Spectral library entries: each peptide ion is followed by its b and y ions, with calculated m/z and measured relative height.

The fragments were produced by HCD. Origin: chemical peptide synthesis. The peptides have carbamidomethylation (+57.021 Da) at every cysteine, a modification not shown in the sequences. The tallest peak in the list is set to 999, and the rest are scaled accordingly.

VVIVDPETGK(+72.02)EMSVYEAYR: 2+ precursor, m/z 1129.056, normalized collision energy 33
175.1190 <472> y1
199.1441 <999> b2
312.2282 <640> b3
338.1823 <125> y2
409.2194 <243> y3
538.2620 <122> y4
701.3253 <247> y5
866.3984 <346> y14++
887.4258 <343> y7
1018.4662 <317> y8
1147.5088 <438> y9
1347.6249 <122> y10
1404.6464 <482> y11
1505.6941 <386> y12
1731.7894 <917> y14
1846.8164 <213> y15

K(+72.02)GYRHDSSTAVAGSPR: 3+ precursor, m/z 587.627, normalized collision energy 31
175.1190 <172> y1
258.1448 <6> b2
272.1717 <43> y2
289.1583 <5> b4++
329.1876 <9> y7++
357.6877 <38> b5++
359.2037 <68> y3
415.2012 <60> b6++
416.2252 <150> y4
458.7172 <232> b7++
487.2623 <362> y5
552.7571 <28> b9++
586.3307 <186> y6
592.7864 <30> y12++
657.3679 <75> y7
701.8391 <23> b13++
714.3682 <206> b5
758.4155 <10> y8
780.8793 <24> y15++
829.3951 <999> b6
845.4476 <65> y9
916.4272 <20> b7
932.4796 <5> y10
1003.4592 <13> b8
1104.5068 <11> b9
1175.5439 <12> b10
1274.6124 <7> b11

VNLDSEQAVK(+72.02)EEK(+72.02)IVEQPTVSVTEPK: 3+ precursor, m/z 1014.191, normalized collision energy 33
147.1128 <290> y1
214.1186 <148> b2
244.1656 <170> y2
327.2027 <92> b3
373.2082 <172> y3
442.2296 <168> b4
474.2558 <212> y4
573.3243 <159> y5
1234.6238 <999> b21++
1256.6550 <108> y21++
1284.1580 <435> b22++
1334.6818 <198> b23++
1414.2266 <570> y24++